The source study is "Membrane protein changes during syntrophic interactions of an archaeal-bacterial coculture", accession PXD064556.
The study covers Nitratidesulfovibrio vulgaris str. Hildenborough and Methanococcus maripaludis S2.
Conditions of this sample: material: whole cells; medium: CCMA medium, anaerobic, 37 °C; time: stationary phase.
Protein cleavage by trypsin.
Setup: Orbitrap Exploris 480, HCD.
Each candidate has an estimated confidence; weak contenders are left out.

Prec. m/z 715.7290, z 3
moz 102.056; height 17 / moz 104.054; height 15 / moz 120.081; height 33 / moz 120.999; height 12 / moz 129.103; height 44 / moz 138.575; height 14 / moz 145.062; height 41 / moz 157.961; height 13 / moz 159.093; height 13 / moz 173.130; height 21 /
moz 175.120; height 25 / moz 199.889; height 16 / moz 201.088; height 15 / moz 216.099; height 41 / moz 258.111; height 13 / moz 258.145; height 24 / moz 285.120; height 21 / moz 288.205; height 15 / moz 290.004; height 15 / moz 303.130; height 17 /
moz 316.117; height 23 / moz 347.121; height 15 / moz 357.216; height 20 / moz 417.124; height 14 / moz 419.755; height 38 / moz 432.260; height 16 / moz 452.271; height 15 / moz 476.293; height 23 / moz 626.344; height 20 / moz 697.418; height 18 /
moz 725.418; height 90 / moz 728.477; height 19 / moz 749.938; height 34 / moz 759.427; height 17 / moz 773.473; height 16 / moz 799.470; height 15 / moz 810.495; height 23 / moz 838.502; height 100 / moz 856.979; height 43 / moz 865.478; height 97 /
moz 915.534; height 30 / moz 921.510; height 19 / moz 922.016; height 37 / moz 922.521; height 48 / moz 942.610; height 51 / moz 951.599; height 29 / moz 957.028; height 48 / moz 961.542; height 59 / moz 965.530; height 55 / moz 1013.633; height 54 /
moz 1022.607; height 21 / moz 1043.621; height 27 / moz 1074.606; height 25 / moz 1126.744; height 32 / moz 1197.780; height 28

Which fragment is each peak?
ion	m/z
imm. E	102.06
b_2	145.06
y_1	175.12
b_3	216.10
b_4-H2O	285.12
b_4	303.13
y_3	432.26
y_6	759.43
y_15-NH3(2+)	856.98
y_15(2+)	865.48
y_8	915.53
b_18(2+)	921.51
y_16(2+)	922.02
y_16(2+) isotope	922.52
y_17-NH3(2+)	957.03
y_17(2+)	965.53
y_9	1043.62

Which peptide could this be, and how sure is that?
{"SGASIDDTELIKGVLVDKER": "good"}
Probably mixed in: MQRPLVIIAEDVDGEALATLVVNKLR (4+, m/z 716.67): y_2 288.21, b_5 626.34, b_6 725.42, b_7 838.50, y_8 942.61, y_10 1126.74, y_11 1197.78